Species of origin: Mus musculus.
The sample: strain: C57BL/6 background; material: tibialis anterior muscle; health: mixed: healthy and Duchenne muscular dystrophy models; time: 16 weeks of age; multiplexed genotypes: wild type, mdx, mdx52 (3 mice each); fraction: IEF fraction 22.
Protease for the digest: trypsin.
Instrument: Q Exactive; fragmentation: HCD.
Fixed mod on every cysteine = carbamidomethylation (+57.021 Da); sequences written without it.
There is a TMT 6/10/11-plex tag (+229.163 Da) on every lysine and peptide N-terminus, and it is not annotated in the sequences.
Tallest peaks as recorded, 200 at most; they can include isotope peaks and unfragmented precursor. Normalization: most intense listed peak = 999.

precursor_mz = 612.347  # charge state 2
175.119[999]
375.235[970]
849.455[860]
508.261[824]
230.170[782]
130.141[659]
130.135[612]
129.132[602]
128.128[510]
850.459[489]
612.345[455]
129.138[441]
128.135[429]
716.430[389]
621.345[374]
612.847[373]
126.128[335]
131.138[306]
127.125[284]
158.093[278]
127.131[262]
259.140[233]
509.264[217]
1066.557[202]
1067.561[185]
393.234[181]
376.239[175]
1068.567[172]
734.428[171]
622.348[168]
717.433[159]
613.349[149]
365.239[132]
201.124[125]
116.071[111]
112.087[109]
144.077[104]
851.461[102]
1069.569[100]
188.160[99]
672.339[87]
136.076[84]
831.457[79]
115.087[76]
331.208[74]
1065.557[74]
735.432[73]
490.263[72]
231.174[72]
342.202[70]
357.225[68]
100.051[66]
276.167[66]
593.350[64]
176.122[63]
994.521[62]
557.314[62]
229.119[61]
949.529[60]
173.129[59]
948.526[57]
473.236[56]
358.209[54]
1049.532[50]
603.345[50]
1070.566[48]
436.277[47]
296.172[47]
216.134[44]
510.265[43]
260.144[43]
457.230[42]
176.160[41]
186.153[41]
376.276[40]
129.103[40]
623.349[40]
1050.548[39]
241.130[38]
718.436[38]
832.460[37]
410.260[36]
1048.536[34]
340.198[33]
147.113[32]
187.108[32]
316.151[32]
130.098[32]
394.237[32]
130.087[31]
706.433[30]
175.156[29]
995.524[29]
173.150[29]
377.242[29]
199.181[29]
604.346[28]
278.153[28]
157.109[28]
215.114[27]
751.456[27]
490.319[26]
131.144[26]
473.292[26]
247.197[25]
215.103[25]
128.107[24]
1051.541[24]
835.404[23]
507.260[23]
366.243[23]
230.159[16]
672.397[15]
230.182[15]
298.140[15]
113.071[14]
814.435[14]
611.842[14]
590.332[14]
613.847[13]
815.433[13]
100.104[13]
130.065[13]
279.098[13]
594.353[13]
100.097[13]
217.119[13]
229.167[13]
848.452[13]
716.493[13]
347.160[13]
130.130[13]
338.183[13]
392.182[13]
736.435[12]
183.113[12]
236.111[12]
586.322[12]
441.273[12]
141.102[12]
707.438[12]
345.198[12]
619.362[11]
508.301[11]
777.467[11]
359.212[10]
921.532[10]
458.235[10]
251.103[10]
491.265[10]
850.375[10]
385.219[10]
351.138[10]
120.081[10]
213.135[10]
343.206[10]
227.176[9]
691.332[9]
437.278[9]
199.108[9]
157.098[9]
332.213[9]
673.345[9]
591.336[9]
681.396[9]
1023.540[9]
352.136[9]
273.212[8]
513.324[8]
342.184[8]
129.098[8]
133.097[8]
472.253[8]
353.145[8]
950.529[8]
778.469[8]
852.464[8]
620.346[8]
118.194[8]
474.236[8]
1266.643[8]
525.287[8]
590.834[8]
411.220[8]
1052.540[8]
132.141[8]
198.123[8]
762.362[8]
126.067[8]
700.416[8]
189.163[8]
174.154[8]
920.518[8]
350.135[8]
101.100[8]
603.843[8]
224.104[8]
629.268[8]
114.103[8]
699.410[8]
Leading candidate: YDLLDVTR
Chance of being right: 99%
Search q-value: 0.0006
Protein: Alpha-N-acetylglucosaminidase (Naglu, O88325)
Protein positions: 556-563
Taxon: Mus musculus
Neutral mass: 1222.679 Da
Residues the ladder does not order: none
Fragment assignments:
immonium R-NH3: 112.087
tag reporter: 126.128
tag reporter: 127.125
tag reporter: 127.131
tag reporter: 128.128
tag reporter: 128.135
tag reporter: 129.132
tag reporter: 129.138
tag reporter: 130.130
tag reporter: 130.135
tag reporter: 130.141
tag reporter: 131.138
tag reporter: 131.144
tag reporter isotope: 132.141
immonium Y: 136.076
y(1)-H2O+: 157.109
y(1)-NH3+: 158.093
internal VT-CO: 173.129
y(1)+: 175.119
y(1)+ isotope: 176.122
internal VT-H2O: 183.113
internal DV-CO: 187.108
internal LL-CO: 199.181
internal VT: 201.124
internal DV: 215.103
internal LL: 227.176
internal DL: 229.119
tag ion: 230.170
tag ion isotope: 231.174
y(2)-NH3+: 259.140
y(2)-NH3+ isotope: 260.144
y(2)+: 276.167
internal DVT-H2O: 298.140
internal DVT: 316.151
internal DLL: 342.202
internal DLL isotope: 343.206
y(3)-H2O+: 357.225
y(3)-NH3+: 358.209
y(3)-NH3+ isotope: 359.212
a(1)+: 365.239
a(1)+ isotope: 366.243
y(3)+: 375.235
y(3)+ isotope: 376.239
y(3)+ 2nd isotope: 377.242
b(1)+: 393.234
b(1)+ isotope: 394.237
internal LLDV: 441.273
internal DLLD: 457.230
internal DLLD isotope: 458.235
y(4)-H2O+: 472.253
y(4)-NH3+: 473.236
y(4)-NH3+ isotope: 474.236
y(4)+: 490.263
y(4)+ isotope: 491.265
b(2)+: 508.261
b(2)+ isotope: 509.264
b(2)+ 2nd isotope: 510.265
y(5)-NH3+: 586.322
a(3)+: 593.350
a(3)+ isotope: 594.353
y(5)+: 603.345
y(5)+ isotope: 604.346
prec++: 612.345
prec++ isotope: 612.847
prec++ 2nd isotope: 613.349
prec++ 3rd isotope: 613.847
b(3)+: 621.345
b(3)+ isotope: 622.348
b(3)+ 2nd isotope: 623.349
y(6)-NH3+: 699.410
a(4)+: 706.433
a(4)+ isotope: 707.438
y(6)+: 716.430
y(6)+ isotope: 717.433
y(6)+ 2nd isotope: 718.436
b(4)+: 734.428
b(4)+ isotope: 735.432
b(4)+ 2nd isotope: 736.435
y(7)-NH3+: 814.435
y(7)-NH3+ isotope: 815.433
y(7)+: 831.457
y(7)+ isotope: 832.460
b(5)+: 849.455
b(5)+ isotope: 850.459
b(5)+ 2nd isotope: 851.461
b(5)+ 3rd isotope: 852.464
b(6)+: 948.526
b(6)+ isotope: 949.529
b(6)+ 2nd isotope: 950.529